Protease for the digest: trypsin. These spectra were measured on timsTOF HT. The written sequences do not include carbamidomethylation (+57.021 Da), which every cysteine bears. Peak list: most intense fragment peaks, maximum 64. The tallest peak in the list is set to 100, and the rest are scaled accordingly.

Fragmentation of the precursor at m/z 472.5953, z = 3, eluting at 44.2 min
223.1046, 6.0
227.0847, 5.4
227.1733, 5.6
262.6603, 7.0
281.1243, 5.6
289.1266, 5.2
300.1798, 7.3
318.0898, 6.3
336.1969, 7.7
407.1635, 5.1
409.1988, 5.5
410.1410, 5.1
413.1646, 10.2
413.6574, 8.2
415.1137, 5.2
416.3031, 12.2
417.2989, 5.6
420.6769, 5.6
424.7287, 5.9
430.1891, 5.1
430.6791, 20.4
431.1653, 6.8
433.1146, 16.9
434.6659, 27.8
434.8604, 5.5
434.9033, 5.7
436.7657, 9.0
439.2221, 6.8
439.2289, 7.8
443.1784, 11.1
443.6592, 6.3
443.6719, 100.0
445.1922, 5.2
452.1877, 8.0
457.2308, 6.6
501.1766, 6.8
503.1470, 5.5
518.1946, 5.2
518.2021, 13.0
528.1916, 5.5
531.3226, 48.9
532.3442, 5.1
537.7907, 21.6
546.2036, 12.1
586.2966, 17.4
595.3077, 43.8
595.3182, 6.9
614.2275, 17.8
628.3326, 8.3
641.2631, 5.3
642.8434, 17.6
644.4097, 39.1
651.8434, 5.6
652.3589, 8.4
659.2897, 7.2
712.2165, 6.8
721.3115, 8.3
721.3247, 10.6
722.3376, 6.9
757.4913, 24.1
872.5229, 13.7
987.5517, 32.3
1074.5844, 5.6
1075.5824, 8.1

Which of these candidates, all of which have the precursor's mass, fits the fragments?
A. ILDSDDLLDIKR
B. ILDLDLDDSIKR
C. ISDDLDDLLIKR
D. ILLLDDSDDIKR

Answer: A
Totals of matched b and y ions: 13 for A, 6 for B, 6 for C and 5 for D.

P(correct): 0.99
Annotated peaks: 227.1733 = b2 | 416.3031 = y3 | 434.9033 = y11^3 | 436.7657 = y7^2 | 457.2308 = internal DDLL | 531.3226 = y4 | 537.7907 = y9^2 | 586.2966 = y10-18^2 | 595.3077 = y10^2 | 642.8434 = y11-18^2 | 644.4097 = y5 | 651.8434 = y11^2 | 659.2897 = b6 | 757.4913 = y6 | 872.5229 = y7 | 987.5517 = y8 | 1074.5844 = y9